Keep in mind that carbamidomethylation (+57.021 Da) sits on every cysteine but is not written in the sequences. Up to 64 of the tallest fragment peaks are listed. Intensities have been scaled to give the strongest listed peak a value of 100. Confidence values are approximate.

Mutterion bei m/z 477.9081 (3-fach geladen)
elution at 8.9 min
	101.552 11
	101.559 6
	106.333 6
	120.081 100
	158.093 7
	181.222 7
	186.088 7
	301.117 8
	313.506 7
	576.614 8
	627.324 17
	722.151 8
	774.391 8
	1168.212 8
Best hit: NADIMLFSAFFR (confidence 90%)
Molecular formula: C67H98N16O17S; Monoisotopic mass: 1430.7017 Da; Error: +0.6 ppm; Matched intensity: 70%; Neutral mass: 1430.702 Da; Residues the ladder does not order: N1-A2, I4-L6, S8-R12
Explained peaks:
	101.552 11 [?]
	101.559 6 [?]
	106.333 6 [?]
	120.081 100 [imm(F)]
	158.093 7 [a2]
	181.222 7 [?]
	186.088 7 [b2]
	301.117 8 [b3]
	313.506 7 [?]
	576.614 8 [?]
	627.324 17 [y5]
	722.151 8 [?]
	774.391 8 [y6]
	1168.212 8 [?]

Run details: Experimental condition: organism: Helicobacter pylori. Proteolysis: trypsin.